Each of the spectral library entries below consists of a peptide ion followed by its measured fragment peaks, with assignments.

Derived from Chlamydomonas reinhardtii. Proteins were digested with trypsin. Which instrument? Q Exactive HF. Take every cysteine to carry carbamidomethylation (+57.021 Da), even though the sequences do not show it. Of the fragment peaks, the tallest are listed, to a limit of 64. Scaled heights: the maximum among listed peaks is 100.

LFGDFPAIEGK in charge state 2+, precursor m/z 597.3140
115.087 1
120.081 20 imm F
133.042 1
136.075 3
147.113 2 y1
159.091 1
169.097 7 internal PA
169.134 2
187.108 2 y2-NH3
187.144 8
197.092 2
199.179 2
205.097 2 internal FG
207.186 1
210.839 2
212.138 3
215.138 2
219.135 2
226.118 8
233.165 34 a2
240.097 2
251.417 2
254.188 2
255.145 27
257.197 3
261.159 5 b2
264.884 2
268.128 2
272.172 14
281.196 1
282.181 8 internal PAI
297.192 17
315.166 9 y3-H2O
320.124 12 internal FGD
325.187 20
333.179 11 y3
349.231 9
407.261 4
408.223 5
411.224 10 internal PAIE
414.698 4
439.203 6
446.261 10 y4
467.301 4
488.211 11
529.341 8
578.339 24
601.296 11
614.351 91 y6
619.394 13
761.417 51 y7
933.467 100 y9
979.501 74
Confidence: near certain

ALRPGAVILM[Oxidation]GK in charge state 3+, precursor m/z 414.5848
120.081 6
129.102 8 y1-H2O
136.076 9
147.112 4 y1
157.133 4 a2
158.092 3
159.091 4
175.119 14
191.045 4
197.128 3
199.180 5
204.134 6 y2
209.056 6
219.135 4
246.156 3
249.159 4
258.143 3
272.172 9
287.171 11 y3-CH4SO
288.203 7
338.184 2
341.229 9 b3
344.974 4
351.167 16 y3
355.161 4
369.472 2
370.220 3
374.213 5 internal ILM[Oxidation]
388.245 2
400.255 21 y4-CH4SO
416.264 19
432.259 4
444.206 3
452.221 5
453.343 3
464.254 37 y4
468.298 3
475.261 6
495.301 14 b5
497.314 5
513.337 25 y5-CH4SO
529.341 18
531.326 3
538.345 60 a6
547.305 10
549.302 17
552.305 7
566.340 100 b6
577.341 19 y5
602.291 27
604.324 7
622.328 24
637.414 66 a7
642.434 5
660.363 8
665.407 50 b7
676.337 2
712.367 39
715.391 9
717.397 15
756.467 13
791.394 5
885.514 11
985.993 10
Confidence: near certain

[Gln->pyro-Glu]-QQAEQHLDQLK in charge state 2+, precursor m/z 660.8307
120.081 5
130.086 5 y1-NH3
136.076 3
147.113 8 y1
175.119 6
197.128 2
201.086 7 internal AE
201.136 2
207.113 3
212.102 5 a2
219.136 3
233.132 5
240.098 21 b2
249.097 3
251.150 3 internal HL
257.197 9
261.127 4
283.140 3 a3
289.118 3
294.108 3 b3-NH3
298.141 3
303.515 3
311.135 24 b3
311.174 2
326.170 3
357.177 5 internal LDQ
366.174 3
370.244 7 y3-H2O
371.230 7 y3-NH3
377.215 4 y6++
388.255 7 y3
390.169 5
418.231 6
432.240 4 y7-H2O++
432.735 10 y7-NH3++
440.178 12 b4
448.213 4
457.241 5
458.764 4
474.267 65
488.254 4
494.237 13 internal QHLD
497.273 4
503.282 19 y4
519.385 6
589.292 14
605.267 8
616.368 34 y5
677.301 15 a6
700.331 9
705.296 51 b6
717.350 35
753.427 47 y6
788.384 72
818.376 45 b7
864.461 21 y7-NH3
881.480 16 y7
901.469 21
915.430 12
933.403 100 b8
950.437 34
958.491 60
1061.471 100 b9
1302.629 16
Confidence: near certain